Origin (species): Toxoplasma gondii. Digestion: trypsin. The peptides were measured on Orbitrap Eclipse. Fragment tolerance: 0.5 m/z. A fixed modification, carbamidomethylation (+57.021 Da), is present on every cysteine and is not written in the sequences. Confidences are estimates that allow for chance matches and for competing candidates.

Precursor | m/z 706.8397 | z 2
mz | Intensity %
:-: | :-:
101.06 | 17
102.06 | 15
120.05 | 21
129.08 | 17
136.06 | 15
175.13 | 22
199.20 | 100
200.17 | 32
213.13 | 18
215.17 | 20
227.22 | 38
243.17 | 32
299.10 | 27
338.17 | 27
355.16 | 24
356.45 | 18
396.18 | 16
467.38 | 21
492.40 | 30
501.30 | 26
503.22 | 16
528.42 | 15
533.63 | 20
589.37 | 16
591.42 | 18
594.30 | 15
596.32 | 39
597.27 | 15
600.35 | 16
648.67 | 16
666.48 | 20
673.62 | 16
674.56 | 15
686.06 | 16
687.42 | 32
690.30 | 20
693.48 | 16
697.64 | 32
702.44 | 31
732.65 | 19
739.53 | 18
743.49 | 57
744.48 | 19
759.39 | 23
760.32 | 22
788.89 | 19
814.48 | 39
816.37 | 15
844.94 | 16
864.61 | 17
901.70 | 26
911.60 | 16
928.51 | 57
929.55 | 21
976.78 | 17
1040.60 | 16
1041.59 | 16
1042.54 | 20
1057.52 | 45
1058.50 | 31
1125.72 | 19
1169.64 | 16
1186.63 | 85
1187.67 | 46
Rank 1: LLEENAFEEYR
Match probability: 99%
Not ruled out: none
Modified residues: none | Calculated mass: 1411.6620 Da | Mass error: +2.0 ppm | Protein: Transmembrane protein (TGME49_292360, S8F0K6) | Protein positions: 741-751 | Measured neutral mass: 1411.665 Da
Identified fragments:
175.13 y1+
338.17 y2+
596.32 y4+
743.49 y5+
814.48 y6+
928.51 y7+
1057.52 y8+
1186.63 y9+
227.22 b2+
199.20 a2+
467.38 y3+ or b4-H2O+
697.64 prec-H2O++
120.05 Imm-F
136.06 Imm-Y
597.27 y4+ isotope
744.48 y5+ isotope
929.55 y7+ isotope
1058.50 y8+ isotope
1187.67 y9+ isotope